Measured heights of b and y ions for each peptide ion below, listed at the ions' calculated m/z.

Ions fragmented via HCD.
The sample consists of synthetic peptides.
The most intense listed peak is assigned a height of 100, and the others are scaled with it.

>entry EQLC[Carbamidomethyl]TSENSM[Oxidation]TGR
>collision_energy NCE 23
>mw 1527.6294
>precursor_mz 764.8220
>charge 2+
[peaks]
175.119 4.00 (y1)
232.140 17.00 (y2)
258.108 50.00 (b2)
333.188 20.00 (y3)
371.193 24.00 (b3)
480.223 9.00 (y4)
499.714 1.00 (y9^2)
531.223 12.00 (b4)
567.255 24.00 (y5)
579.729 34.01 (y10^2)
632.271 6.00 (b5)
636.271 56.98 (y11^2)
681.298 37.99 (y6)
700.301 4.00 (y12^2)
719.303 5.00 (b6)
810.341 32.01 (y7)
848.345 4.00 (b7)
897.373 83.98 (y8)
962.388 4.00 (b8)
998.421 100.00 (y9)
1049.420 10.00 (b9)
1158.451 89.01 (y10)
1196.456 4.00 (b10)
1271.536 58.98 (y11)
1297.504 2.00 (b11)

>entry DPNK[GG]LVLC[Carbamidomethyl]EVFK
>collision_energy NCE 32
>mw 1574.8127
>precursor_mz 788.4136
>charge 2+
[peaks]
147.113 18.01 (y1)
213.087 10.00 (b2)
294.181 46.00 (y2)
327.130 9.00 (b3)
393.250 18.01 (y3)
504.283 3.00 (y8^2)
522.292 15.00 (y4)
569.268 28.00 (b4)
592.292 2.00 (b9^2)
625.352 16.00 (y9^2)
682.323 56.01 (y5)
730.900 81.01 (y11^2)
781.420 16.00 (b6)
795.407 83.98 (y6)
894.475 100.00 (y7)
1007.559 93.99 (y8)
1054.535 3.00 (b8)
1183.578 5.00 (b9)
1249.697 24.00 (y9)
1282.646 4.00 (b10)
1363.740 13.00 (y10)
1429.714 2.00 (b11)

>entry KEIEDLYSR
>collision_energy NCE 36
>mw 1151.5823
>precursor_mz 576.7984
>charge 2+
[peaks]
175.119 16.00 (y1)
258.145 10.00 (b2)
262.151 7.00 (y2)
371.229 6.00 (b3)
425.214 10.00 (y3)
500.271 2.00 (b4)
538.298 62.01 (y4)
615.298 3.00 (b5)
653.325 38.99 (y5)
728.383 2.00 (b6)
782.368 56.98 (y6)
895.452 100.00 (y7)
1024.495 75.00 (y8)